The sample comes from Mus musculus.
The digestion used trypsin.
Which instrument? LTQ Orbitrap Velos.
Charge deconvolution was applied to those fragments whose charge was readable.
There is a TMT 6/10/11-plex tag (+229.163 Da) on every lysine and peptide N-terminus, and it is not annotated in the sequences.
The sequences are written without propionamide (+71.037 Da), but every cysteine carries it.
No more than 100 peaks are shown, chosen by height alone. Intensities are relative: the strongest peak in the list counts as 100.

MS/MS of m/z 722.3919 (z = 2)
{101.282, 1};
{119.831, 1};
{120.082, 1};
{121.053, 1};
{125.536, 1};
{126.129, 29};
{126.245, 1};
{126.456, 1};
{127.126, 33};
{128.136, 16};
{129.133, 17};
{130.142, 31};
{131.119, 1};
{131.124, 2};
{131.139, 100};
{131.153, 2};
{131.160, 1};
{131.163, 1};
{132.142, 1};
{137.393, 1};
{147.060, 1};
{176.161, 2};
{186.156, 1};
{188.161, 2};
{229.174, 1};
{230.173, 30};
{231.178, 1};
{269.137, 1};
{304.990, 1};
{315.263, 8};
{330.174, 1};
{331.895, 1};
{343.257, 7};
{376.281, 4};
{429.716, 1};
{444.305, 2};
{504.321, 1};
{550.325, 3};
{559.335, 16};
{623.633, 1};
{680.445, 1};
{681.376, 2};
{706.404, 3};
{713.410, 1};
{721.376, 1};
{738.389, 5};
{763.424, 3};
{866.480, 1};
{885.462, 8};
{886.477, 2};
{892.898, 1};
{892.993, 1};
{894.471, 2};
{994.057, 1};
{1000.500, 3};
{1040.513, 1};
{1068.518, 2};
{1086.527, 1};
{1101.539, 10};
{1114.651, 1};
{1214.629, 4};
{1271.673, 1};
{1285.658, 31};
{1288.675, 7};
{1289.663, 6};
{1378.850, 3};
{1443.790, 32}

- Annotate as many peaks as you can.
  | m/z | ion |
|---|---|
| 120.082 | immonium F |
| 126.129 | reporter |
| 127.126 | reporter |
| 128.136 | reporter |
| 129.133 | reporter |
| 130.142 | reporter |
| 131.139 | reporter |
| 230.173 | cleaved tag |
| 231.178 | cleaved tag 13C |
| 315.263 | a1+ |
| 343.257 | b1+ |
| 376.281 | y1+ |
| 444.305 | b2+ |
| 550.325 | y2+ |
| 559.335 | b3+ |
| 681.376 | y3+ |
| 706.404 | b4+ |
| 738.389 | y4+ |
| 763.424 | b5+ |
| 885.462 | y5+ |
| 894.471 | b6+ |
| 1000.500 | y6+ |
| 1068.518 | b7+ |
| 1101.539 | y7+ |
| 1443.790 | prec+ |

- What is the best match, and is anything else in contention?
  1. ITDFGMCK - 99%

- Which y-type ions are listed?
  y1, y2, y3, y4, y5, y6 and y7.

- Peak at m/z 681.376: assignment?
  At m/z 681.376 the ion is y3+, which denotes the last 3 residues (MCK), charge 1+.

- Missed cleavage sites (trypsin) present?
  No.